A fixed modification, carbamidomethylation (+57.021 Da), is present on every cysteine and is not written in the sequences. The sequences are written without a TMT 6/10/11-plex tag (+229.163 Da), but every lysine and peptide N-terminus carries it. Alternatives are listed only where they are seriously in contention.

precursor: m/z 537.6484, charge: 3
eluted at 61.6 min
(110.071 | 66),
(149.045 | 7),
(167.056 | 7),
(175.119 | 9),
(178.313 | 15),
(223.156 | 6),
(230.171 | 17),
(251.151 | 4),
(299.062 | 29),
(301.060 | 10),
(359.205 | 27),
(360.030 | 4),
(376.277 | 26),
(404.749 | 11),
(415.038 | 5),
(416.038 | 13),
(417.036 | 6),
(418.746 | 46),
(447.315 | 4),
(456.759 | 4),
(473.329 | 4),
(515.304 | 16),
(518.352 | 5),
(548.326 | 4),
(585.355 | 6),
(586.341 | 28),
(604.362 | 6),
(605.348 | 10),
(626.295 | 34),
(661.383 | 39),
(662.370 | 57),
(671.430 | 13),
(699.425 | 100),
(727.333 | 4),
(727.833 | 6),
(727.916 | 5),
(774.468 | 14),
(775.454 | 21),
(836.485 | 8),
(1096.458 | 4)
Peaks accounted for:
immonium H 110.071
internal LH-CO 223.156
tag ion 230.171
internal LH 251.151
y1 376.277
b6^2+ 418.746
y7^2+ 456.759
b3 515.304
y3 548.326
b4 586.341
y4 605.348
y5 662.370
a5 671.430
b5 699.425
y6 775.454
b6 836.485
Likeliest peptide: IGDALHIGGGN[Deamidated]K
Match probability: 95%
Other contenders: nothing close
Mods: deamidation on N11
Monoisotopic mass: 1609.9194 Da
Error: +2.5 ppm

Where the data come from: Sample origin: Arabidopsis thaliana. Conditions of this sample: strain: Col-4; material: seedlings; genotype: wild type; medium: half-strength Murashige and Skoog, 1% sucrose, agar; fraction: 5. Enzyme used for proteolysis: trypsin. Acquired on Orbitrap Fusion Lumos with HCD.